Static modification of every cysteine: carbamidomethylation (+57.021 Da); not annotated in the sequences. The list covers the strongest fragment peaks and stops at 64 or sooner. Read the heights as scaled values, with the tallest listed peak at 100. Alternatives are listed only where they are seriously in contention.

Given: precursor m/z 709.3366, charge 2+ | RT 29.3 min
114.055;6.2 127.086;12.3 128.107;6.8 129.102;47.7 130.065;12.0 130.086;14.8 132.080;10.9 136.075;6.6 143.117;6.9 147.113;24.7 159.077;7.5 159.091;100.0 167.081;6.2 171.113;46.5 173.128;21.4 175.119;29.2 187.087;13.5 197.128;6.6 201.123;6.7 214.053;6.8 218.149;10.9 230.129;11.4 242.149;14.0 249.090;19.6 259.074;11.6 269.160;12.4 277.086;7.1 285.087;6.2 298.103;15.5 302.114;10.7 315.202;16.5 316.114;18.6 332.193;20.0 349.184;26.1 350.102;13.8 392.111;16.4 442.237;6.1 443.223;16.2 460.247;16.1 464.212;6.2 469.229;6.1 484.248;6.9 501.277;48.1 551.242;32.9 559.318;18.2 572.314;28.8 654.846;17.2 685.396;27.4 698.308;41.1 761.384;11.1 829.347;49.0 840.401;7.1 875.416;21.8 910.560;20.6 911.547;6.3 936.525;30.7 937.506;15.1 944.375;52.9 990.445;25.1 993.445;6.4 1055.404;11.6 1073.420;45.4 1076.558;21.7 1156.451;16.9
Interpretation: LGAWDNSDVQNAK (firm, 99%)
PTMs: none
Cleavages seen: 10 of 12
Taxon: Phaeodactylum tricornutum
Measured neutral mass: 1416.659 Da
Stretches of unproven order: L1-G2, S7-D8
Labelled peaks:
129.10 y1-H2O
130.09 y1-NH3
143.12 a2
147.11 y1
159.09 imm(W)
171.11 b2
201.12 y2-NH3
218.15 y2
242.15 b3
332.19 y3
442.24 y4-H2O
443.22 y4-NH3
460.25 y4
559.32 y5
761.38 y7
875.42 y8
990.45 y9

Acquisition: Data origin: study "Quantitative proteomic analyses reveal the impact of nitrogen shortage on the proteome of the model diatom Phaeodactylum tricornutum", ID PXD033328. The sample is from Phaeodactylum tricornutum. Sample details: strain: Pt1 CCMP2561; material: cells; time: 7 days. Proteins were digested with trypsin. MS instrument: Q Exactive HF | fragmentation: HCD.